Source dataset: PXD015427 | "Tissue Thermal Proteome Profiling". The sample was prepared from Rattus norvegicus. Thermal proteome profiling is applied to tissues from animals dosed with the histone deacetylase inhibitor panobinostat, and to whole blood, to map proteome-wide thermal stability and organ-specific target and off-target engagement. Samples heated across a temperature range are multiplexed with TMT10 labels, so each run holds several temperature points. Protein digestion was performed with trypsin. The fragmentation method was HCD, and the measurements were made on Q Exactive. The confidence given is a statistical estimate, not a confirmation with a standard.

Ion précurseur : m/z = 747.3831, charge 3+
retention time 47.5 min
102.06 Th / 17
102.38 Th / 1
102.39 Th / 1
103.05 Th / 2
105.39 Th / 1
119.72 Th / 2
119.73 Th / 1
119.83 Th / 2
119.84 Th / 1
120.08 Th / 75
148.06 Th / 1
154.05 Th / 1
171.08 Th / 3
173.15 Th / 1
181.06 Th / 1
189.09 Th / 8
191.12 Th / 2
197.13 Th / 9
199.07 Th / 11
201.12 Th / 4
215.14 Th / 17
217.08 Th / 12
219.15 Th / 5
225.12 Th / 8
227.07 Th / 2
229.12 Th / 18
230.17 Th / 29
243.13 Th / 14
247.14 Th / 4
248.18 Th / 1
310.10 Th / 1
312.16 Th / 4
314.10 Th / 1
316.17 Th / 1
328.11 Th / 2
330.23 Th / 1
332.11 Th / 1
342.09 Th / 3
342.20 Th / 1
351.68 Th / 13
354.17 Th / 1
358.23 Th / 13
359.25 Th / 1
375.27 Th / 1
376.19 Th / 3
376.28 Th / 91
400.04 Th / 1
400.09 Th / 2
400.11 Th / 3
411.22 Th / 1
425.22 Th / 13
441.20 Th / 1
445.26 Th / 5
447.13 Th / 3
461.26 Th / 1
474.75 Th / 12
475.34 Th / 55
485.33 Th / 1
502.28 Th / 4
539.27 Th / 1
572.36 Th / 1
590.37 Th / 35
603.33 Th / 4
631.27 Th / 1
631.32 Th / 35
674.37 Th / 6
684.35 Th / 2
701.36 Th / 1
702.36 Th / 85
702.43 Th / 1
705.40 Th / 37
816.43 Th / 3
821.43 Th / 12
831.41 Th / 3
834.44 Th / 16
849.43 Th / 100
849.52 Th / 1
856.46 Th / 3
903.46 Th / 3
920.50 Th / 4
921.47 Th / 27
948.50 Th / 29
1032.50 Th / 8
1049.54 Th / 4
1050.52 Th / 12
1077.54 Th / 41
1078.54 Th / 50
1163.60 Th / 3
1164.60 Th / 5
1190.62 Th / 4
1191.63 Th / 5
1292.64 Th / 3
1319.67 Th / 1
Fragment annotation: y1 at 376.28; y2 at 475.34; y3 at 590.37; y4 at 705.40; y5 at 834.44; y6 at 921.47; y7 at 1050.52; y8 at 1163.60; y9 at 1292.64; b1 at 358.23; b2 at 445.26; b3 at 502.28; b4 at 631.32; b5 at 702.36; b6 at 849.43; b7 at 948.50; b8 at 1077.54; b9 at 1190.62; b10 at 1319.67; y1-NH3 at 359.25; y3-H2O at 572.36; y5-H2O at 816.43; y6-H2O at 903.46; y7-H2O at 1032.50; b5-H2O at 684.35; b6-H2O at 831.41; a1 at 330.23; a4 at 603.33; a5 at 674.37; a6 at 821.43; a7 at 920.50; a8 at 1049.54; int ES-CO at 189.09; int ES-H2O at 199.07; int VE-CO at 201.12; int EL-CO at 215.14; int ES at 217.08; int FV-CO at 219.15; int EL-H2O at 225.12; int VE at 229.12; int EL at 243.13; int FV at 247.14; int SED-H2O at 314.10; int SED at 332.11; int VEL at 342.20; int FVE at 376.19; int SEDD at 447.13; immonium E at 102.06; immonium F at 120.08; cleaved tag at 230.17; b8 isotope at 1078.54; y8 isotope at 1164.60
Best candidate: [+229.1629]-QSGEAFVELESEDDVK[+229.1629] (almost certain, 99%)
Chemical formula: C91[13C]8H156N20[15N]2O36 | Theoretical neutral mass: 2239.1262 Da | Share of listed intensity explained: 89% | Backbone bonds with an ion: 15 of 15 | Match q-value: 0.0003 | Protein match: Heterogeneous nuclear ribonucleoprotein F (Hnrnpf, Q794E4) | Protein positions: 53-68 | Precursor neutral mass: 2239.127 Da | Order not shown by the fragments: none